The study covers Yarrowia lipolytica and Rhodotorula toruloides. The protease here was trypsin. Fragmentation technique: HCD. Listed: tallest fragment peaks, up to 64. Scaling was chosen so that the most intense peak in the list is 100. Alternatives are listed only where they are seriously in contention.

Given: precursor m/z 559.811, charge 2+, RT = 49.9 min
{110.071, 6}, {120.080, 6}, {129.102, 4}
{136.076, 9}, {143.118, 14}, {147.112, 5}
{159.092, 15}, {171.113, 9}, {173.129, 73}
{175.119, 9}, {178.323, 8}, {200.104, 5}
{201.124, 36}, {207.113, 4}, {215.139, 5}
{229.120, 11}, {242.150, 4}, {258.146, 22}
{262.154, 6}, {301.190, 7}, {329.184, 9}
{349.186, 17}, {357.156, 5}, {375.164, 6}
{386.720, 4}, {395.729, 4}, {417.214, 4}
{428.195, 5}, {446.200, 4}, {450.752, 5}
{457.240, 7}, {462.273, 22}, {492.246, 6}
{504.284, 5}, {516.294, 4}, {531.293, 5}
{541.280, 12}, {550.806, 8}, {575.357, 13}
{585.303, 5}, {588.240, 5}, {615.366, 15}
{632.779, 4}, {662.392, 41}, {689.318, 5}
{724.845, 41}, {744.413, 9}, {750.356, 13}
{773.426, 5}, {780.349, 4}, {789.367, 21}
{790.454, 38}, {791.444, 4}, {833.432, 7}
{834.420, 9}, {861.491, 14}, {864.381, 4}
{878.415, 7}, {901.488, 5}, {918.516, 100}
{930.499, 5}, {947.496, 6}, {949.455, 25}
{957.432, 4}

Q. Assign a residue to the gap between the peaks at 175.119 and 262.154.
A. Observed 87.035, residue mass 87.032, matched to serine (S).

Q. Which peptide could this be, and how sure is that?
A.
1. SLGAQSLLSSR [99%]

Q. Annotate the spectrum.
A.
m/z 143.118: LG-CO internal
m/z 171.113: LG internal
m/z 173.129: a2
m/z 175.119: y1
m/z 200.104: AQ internal
m/z 201.124: b2
m/z 242.150: LGA internal
m/z 258.146: b3
m/z 262.154: y2
m/z 301.190: a4
m/z 329.184: b4
m/z 349.186: y3
m/z 386.720: y7-H2O 2+
m/z 395.729: y7 2+
m/z 450.752: y9-H2O 2+
m/z 457.240: b5
m/z 462.273: y4
m/z 516.294: y10 2+
m/z 550.806: p-H2O 2+
m/z 575.357: y5
m/z 662.392: y6
m/z 773.426: y7-NH3
m/z 790.454: y7
m/z 861.491: y8
m/z 901.488: y9-NH3
m/z 918.516: y9

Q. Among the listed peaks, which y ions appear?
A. y1, y2, y3, y4, y5, y6, y7, y8, y9 and y10.